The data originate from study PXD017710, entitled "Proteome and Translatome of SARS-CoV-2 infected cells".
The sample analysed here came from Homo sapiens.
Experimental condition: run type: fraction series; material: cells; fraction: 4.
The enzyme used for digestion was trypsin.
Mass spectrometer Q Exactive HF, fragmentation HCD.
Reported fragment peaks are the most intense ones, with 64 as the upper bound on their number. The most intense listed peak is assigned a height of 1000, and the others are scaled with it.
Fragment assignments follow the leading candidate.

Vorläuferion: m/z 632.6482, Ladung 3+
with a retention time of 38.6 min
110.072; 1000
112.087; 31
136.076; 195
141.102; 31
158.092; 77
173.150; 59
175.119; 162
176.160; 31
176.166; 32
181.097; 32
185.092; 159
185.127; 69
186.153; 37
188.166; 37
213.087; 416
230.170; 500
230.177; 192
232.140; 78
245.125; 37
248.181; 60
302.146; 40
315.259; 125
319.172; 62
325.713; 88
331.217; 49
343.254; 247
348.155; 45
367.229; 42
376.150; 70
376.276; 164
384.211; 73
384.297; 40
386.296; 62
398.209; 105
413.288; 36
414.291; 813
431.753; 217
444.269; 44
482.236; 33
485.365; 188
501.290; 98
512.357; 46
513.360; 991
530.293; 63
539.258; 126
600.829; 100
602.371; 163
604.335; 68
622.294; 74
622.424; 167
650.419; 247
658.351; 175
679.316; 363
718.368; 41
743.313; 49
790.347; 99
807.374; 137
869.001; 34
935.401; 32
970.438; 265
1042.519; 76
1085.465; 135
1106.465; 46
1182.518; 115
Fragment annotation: 175.12 y1; 319.17 y3; 482.24 y4; 539.26 y5; 743.31 y7; 343.25 b1; 414.29 b2; 513.36 b3; 650.42 b4; 325.71 b4²⁺; 431.75 b6²⁺; 158.09 y1-NH3; 245.13 y2-NH3; 302.15 y3-NH3; 622.29 y6-CH4SO; 679.32 y7-CH4SO; 807.37 y8-CH4SO; 970.44 y9-CH4SO; 1085.47 y10-CH4SO; 1182.52 y11-CH4SO; 315.26 a1; 386.30 a2; 485.37 a3; 622.42 a4; 185.09 internal PD-CO; 213.09 internal PD; 376.15 internal PDY; 110.07 Imm-H; 112.09 Imm-R-NH3; 136.08 Imm-Y; 230.17 whole tag
Proposed sequence: (tmt)-IAVHPDYQGM(ox)GYGSR - 99%
Chemical formula: C80[13C]4H127N22[15N]O25S; Precursor mass error: +1.5 ppm; Intensity explained: 76%; Backbone bonds with an ion: 10 of 14; Protein: RNA cytidine acetyltransferase (NAT10, Q9H0A0); Protein positions: 629-643; Protein's organism: Homo sapiens